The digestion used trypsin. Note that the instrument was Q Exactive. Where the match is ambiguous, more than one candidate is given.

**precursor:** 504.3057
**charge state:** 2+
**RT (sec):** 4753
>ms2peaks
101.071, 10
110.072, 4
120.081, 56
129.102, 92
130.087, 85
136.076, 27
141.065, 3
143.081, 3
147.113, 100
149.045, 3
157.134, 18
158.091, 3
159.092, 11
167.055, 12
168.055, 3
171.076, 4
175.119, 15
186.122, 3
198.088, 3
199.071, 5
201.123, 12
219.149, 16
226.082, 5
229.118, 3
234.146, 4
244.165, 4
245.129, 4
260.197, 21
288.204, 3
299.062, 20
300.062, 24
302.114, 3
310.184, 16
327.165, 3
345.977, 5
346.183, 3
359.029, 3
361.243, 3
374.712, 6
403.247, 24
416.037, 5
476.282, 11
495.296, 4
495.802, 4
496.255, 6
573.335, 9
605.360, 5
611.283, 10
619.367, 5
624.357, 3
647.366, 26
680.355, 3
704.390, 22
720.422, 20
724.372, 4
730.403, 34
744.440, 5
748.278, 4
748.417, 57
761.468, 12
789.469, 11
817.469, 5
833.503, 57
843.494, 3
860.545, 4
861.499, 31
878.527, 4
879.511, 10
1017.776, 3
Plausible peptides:
#1 FVRPFTLK - 99%
Formula: C50H78N12O10 | Intensity explained: 66% | Cleavages seen: 6 of 7 | Protein: SAP domain containing protein (SHCRBa_024_F14_R_340, A0A059Q0D7) | Protein positions: 542-549 | Observed mass: 1006.597 Da
Fragment ions: 147.113 (y1), 260.197 (y2), 361.243 (y3), 605.360 (y5), 761.468 (y6), 860.545 (y7), 403.247 (b3), 647.366 (b5), 748.417 (b6), 374.712 (b6++), 861.499 (b7), 129.102 (y1-H2O), 130.087 (y1-NH3), 744.440 (y6-NH3), 730.403 (b6-H2O), 843.494 (b7-H2O), 219.149 (a2), 720.422 (a6), 833.503 (a7), 495.296 (p-H2O++), 245.129 (PF internal), 120.081 (immonium F), 495.802 (p-H2O++ isotope)